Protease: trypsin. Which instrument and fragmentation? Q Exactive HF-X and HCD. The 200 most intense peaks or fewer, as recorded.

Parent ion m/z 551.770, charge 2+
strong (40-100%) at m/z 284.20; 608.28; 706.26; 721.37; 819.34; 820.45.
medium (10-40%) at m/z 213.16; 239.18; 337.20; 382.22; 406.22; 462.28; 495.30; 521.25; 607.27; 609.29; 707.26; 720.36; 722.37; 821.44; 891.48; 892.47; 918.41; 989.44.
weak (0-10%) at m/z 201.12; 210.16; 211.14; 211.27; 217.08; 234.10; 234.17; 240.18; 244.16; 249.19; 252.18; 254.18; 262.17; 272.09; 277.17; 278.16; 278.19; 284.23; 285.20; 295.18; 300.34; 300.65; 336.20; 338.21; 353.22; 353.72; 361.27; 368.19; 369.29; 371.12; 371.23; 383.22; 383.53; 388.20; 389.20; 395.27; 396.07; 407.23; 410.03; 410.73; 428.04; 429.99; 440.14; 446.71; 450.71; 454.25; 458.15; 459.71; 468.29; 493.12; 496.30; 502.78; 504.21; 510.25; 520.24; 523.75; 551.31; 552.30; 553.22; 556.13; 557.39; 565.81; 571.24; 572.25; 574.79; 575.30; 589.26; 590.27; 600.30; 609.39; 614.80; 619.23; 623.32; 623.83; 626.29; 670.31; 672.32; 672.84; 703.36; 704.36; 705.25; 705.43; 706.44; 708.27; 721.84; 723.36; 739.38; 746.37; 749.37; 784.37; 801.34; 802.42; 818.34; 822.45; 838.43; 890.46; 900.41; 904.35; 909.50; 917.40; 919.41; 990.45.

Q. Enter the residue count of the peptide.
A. The peptide is 10 residues long.

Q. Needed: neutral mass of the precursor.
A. With 1.00728 as the proton mass, (m/z − 1.00728) × 2 = 1101.525 Da.

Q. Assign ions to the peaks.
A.
337.20 → y3+
504.21 → y4+
619.23 → y5+
706.26 → y6+
819.34 → y7+
918.41 → y8+
459.71 → y8++
989.44 → y9+
284.20 → b3+
262.17 → y2-H2O+
406.22 → y4-H3PO4+
521.25 → y5-H3PO4+
608.28 → y6-H3PO4+
721.37 → y7-H3PO4+
801.34 → y7-H2O+
900.41 → y8-H2O+
410.73 → y8-H3PO4++
450.71 → y8-H2O++
891.48 → y9-H3PO4+
502.78 → parent-H3PO4++
201.12 → internal IS
213.16 → internal VI
285.20 → b3+ 13C
338.21 → y3+ 13C
407.23 → y4-H3PO4+ 13C
609.29 → y6-H3PO4+ 13C
707.26 → y6+ 13C
708.27 → y6+ 13C2
722.37 → y7-H3PO4+ 13C
892.47 → y9-H3PO4+ 13C
919.41 → y8+ 13C
990.45 → y9+ 13C

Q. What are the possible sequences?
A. LAVISDS(ph)GEK(+4)
Certainty: almost certain

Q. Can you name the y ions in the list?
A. y3, y4, y5, y6, y7, y8 and y9.